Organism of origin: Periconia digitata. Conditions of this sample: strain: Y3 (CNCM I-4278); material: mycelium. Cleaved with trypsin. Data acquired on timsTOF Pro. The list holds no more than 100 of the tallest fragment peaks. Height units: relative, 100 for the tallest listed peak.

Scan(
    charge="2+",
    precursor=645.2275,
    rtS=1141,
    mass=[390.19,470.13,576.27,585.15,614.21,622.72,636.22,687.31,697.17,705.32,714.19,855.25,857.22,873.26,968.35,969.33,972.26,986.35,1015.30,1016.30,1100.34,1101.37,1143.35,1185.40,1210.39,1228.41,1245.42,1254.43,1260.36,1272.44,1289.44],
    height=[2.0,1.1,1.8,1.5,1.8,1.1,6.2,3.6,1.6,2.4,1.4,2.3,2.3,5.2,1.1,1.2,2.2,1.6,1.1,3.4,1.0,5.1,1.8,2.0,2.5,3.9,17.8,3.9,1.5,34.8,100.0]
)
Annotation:
m/z 390.19: y3
m/z 576.27: y4
m/z 705.32: y5
m/z 873.26: y6
m/z 986.35: y7
m/z 1101.37: y8
m/z 585.15: b5
m/z 714.19: b6
m/z 1015.30: b8
m/z 1143.35: b9
m/z 687.31: y5-18
m/z 855.25: y6-18
m/z 969.33: y7-17
m/z 1185.40: y9-17
m/z 636.22: precursor-18(2+)
Interpretation: STDIDEWDQK, carrying an iron(III) ion in place of three protons (+52.911 Da) at an undetermined site (prob. 90%)
Taxon: Periconia digitata
Measured neutral mass: 1288.440 Da